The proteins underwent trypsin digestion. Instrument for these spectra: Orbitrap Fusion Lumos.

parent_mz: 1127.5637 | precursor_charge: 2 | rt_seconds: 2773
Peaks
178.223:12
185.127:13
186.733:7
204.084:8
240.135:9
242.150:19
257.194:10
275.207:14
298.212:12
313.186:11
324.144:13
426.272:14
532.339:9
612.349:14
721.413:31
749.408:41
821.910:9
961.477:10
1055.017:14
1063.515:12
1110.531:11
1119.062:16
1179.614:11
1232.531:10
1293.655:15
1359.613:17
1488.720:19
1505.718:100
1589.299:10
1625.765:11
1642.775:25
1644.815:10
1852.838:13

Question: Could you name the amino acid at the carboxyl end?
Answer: K = lysine.

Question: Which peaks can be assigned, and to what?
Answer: 275.207: y2, 532.339: y4, 1179.614: y9, 1293.655: y10, 1505.718: y12, 1642.775: y13, 821.910: y13^2, 185.127: b2, 298.212: b3, 426.272: b4, 612.349: b5, 749.408: b6, 961.477: b8, 257.194: y2-18, 1488.720: y12-17, 1625.765: y13-17, 721.413: a6, 1119.062: p-17^2, 242.150: int. LQ, 313.186: int. ALQ, 324.144: int. WH

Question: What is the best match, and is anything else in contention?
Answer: LALQWHPDNFQNEEEKKK
Confidence: confident
Other possibilities: none

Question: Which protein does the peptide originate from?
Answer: DnaJ homolog subfamily C member 3 (DNAJC3, Q13217), residues 417 to 434.

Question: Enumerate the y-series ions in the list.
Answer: y2, y4, y9, y10, y12 and y13.